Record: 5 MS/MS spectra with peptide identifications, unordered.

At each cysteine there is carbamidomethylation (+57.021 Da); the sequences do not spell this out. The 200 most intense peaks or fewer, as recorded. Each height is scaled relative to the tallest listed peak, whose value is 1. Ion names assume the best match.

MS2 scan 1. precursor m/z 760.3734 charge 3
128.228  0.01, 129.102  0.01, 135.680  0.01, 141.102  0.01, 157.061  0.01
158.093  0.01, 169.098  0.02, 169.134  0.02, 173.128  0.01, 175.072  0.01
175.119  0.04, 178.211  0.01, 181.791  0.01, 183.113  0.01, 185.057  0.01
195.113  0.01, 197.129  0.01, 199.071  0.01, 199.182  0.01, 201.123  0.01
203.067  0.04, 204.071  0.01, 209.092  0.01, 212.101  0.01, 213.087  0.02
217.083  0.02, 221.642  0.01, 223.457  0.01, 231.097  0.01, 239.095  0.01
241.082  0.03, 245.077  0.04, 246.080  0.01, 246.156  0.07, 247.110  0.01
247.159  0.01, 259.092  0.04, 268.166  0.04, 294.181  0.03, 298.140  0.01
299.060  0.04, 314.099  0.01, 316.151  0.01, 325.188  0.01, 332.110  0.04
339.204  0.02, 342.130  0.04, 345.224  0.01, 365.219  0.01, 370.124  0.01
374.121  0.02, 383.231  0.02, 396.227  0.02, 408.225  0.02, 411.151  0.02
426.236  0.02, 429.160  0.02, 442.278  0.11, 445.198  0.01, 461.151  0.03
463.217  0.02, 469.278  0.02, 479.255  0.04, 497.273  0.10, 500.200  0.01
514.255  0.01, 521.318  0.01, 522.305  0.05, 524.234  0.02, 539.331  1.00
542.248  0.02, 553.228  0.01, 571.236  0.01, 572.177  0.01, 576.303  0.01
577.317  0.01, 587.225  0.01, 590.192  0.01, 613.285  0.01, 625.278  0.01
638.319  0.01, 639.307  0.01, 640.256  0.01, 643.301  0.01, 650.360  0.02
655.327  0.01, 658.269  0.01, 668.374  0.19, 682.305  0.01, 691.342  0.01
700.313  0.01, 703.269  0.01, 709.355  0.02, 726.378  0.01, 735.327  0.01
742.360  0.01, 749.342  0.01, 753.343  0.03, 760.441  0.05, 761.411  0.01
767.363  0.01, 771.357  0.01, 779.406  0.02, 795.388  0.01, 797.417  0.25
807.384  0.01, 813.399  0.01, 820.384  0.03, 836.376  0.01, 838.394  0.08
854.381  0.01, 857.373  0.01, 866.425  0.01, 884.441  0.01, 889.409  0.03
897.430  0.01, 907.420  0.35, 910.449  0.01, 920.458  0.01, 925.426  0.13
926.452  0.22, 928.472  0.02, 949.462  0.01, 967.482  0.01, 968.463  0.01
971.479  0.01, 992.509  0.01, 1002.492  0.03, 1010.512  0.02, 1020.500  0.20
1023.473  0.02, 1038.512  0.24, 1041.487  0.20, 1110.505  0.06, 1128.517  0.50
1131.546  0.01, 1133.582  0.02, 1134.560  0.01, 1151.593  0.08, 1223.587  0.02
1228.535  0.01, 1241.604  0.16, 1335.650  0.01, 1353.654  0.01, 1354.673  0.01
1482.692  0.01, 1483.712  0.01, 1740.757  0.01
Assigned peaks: y5 = 539.331 | y10 = 1128.517 | b10-H2O = 907.420 | y7 = 797.417 | b11 = 1038.512 | y8 = 926.452 | y9 = 1041.487 | b11-H2O = 1020.500 | y6 = 668.374 | y11 = 1241.604 | b10 = 925.426 | y4 = 442.278 | b6 = 497.273 | b9 = 838.394 | b12 = 1151.593 | y2 = 246.156 | y10-H2O = 1110.505 | y5-NH3 = 522.305 | internal DES = 332.110 | internal EE = 259.092 | y1 = 175.119 | internal SD = 203.067 | b3 = 268.166 | internal DE = 245.077 | internal PDE = 342.130 | b9-H2O = 820.384 | internal SDEE = 461.151 | internal EE-H2O = 241.082 | internal PPV = 294.181 | b8 = 709.355 | y7-H2O = 779.406 | y11-H2O = 1223.587 | internal PDES = 429.160 | y6-H2O = 650.360 | internal PDESI = 542.248 | b2 = 169.098 | internal PVAGT = 426.236 | y9-H2O = 1023.473 | b4 = 339.204 | a11 = 1010.512 | b5 = 396.227 | a6 = 469.278 | internal DEE = 374.121 | internal ES = 217.083 | internal PV-CO = 169.134 | b12-H2O = 1133.582 | internal PD = 213.087 | internal PDESII = 655.327 | internal ISD-H2O = 298.140 | internal SI = 201.123 | y4²⁺ = 221.642 | internal PVAG = 325.188 | a2 = 141.102 | y3 = 345.224 | internal PPVA = 365.219 | internal SD-CO = 175.072 | internal PV = 197.129 | internal DES-H2O = 314.099 | internal ISD = 316.151 | internal SI-CO = 173.128 | b14 = 1353.654 | b14-H2O = 1335.650 | b15 = 1482.692 | internal EE-CO = 231.097 | y2 M+1 = 247.159 | internal PP = 195.113 | internal SD-H2O = 185.057 | a10 = 897.430 | internal SI-H2O = 183.113 | internal ES-H2O = 199.071 | b8-H2O = 691.342 | internal SD M+1 = 204.071 | y1-NH3 = 158.093 | internal DE M+1 = 246.080
Proposed sequence: APVAGTPDESIISDEEEPPVAR
Match probability: 99%
Other candidates: none

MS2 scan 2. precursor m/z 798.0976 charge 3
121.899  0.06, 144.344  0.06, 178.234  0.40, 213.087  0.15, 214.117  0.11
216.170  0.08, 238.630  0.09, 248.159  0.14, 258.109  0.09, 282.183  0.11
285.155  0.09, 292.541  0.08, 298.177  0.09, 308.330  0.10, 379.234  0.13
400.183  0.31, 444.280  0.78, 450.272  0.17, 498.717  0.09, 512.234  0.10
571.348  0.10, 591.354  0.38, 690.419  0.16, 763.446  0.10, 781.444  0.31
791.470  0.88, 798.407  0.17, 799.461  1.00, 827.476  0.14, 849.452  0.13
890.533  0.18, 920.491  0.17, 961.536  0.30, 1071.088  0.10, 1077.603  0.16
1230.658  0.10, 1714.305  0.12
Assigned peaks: y7 = 791.470 | y4 = 444.280 | y5 = 591.354 | b5 = 400.183 | y19²⁺ = 961.536 | y8 = 890.533 | internal PPALA = 450.272 | b11 = 920.491 | y6 = 690.419 | internal PD = 213.087 | y2 = 248.159 | internal PPAL = 379.234 | b10 = 849.452 | b3 = 214.117 | internal PAL = 282.183 | internal PDLAD = 512.234 | b4 = 285.155 | internal AAD = 258.109 | internal PVT = 298.177
Proposed sequence: AAAADAPPALAPDLADAVTVFPVTK
Match probability: 99%
Other candidates: none

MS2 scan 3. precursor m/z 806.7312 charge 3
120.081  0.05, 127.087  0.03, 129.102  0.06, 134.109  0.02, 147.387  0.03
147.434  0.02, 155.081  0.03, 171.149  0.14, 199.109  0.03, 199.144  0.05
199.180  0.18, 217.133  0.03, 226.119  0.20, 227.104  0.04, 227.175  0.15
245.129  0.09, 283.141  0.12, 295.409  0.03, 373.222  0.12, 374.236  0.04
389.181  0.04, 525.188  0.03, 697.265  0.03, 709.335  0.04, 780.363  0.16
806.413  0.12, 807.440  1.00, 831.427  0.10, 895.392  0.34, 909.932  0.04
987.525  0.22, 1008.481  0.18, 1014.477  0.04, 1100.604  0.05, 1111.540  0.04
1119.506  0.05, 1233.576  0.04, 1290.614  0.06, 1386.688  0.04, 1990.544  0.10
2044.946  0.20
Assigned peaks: y9 = 987.525 | y19 = 2044.946 | a2 = 199.180 | b2 = 227.175 | y7 = 831.427 | y1-H2O = 129.102 | imm(F) = 120.081 | y10 = 1100.604 | y19-NH3²⁺ = 1014.477 | y17²⁺ = 909.932 | b3 = 374.236
Proposed sequence: LLFPEDSNDSEAIGVNKNEQAK
Match probability: 90%
Other candidates: none

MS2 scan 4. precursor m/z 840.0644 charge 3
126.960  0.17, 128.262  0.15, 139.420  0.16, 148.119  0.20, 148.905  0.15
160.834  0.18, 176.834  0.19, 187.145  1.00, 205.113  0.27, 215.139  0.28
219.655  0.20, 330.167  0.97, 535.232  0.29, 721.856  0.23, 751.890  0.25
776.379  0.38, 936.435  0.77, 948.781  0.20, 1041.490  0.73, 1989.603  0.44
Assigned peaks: a2 = 187.145 | b3 = 330.167 | y18²⁺ = 936.435 | y9 = 1041.490 | y7 = 776.379 | y4 = 535.232 | b2 = 215.139
Proposed sequence: TLDVFAGCGGLSEGLHQAGIAECR
Match probability: 90%
Other candidates: none

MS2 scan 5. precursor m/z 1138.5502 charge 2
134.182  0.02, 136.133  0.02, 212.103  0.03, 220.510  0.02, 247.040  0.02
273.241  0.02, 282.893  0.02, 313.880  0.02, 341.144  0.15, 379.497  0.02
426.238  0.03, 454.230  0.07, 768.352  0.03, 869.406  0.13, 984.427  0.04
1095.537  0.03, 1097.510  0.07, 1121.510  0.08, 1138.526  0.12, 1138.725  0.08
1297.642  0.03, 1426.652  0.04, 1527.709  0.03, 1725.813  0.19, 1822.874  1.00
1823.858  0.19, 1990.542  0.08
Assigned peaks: y16 = 1822.874 | y15 = 1725.813 | internal PNE = 341.144 | y7 = 869.406 | b4 = 454.230 | y9 = 1097.510 | y12 = 1426.652 | y8 = 984.427 | y11 = 1297.642 | y13 = 1527.709 | internal PN = 212.103 | a4 = 426.238 | y6 = 768.352
Proposed sequence: IPNEPPTTESLLDTFTSEER
Match probability: 90%
Other candidates: none

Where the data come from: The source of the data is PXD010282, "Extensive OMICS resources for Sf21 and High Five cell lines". The study's record names Spodoptera frugiperda and Trichoplusia ni. Cell pellets lysed by sonication in RapiGest, reduced/alkylated, TCA precipitated, LysC/trypsin digested, HLB desalted, offline high-pH RP fractionation into 10 pooled fractions; nanoLC-MS/MS DDA HCD on Orbitrap Fusion Lumos. The proteins underwent trypsin digestion. Processing: isotope clusters collapsed and converted to charge 1; other peaks left as measured.